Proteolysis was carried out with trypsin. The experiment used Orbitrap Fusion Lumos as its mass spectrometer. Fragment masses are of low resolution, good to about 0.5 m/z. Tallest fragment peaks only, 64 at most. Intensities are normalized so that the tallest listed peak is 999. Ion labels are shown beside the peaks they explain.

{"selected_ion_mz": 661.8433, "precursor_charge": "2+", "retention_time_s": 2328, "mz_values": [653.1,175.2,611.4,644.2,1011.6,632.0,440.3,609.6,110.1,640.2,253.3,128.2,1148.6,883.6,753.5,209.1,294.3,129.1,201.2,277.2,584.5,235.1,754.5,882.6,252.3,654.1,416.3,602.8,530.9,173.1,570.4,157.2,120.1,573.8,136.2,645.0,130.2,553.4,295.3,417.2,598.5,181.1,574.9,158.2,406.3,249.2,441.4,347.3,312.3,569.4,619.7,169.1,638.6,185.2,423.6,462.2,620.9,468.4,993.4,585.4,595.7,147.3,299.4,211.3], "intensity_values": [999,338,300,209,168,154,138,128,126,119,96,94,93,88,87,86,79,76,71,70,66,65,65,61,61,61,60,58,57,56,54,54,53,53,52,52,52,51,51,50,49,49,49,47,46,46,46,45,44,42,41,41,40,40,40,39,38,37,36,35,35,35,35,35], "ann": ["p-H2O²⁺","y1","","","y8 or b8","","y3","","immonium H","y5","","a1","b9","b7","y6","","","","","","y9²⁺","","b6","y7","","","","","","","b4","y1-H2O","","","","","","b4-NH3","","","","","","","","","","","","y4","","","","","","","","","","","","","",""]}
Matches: {"(ac)-LREEIAEQHR": "70%"}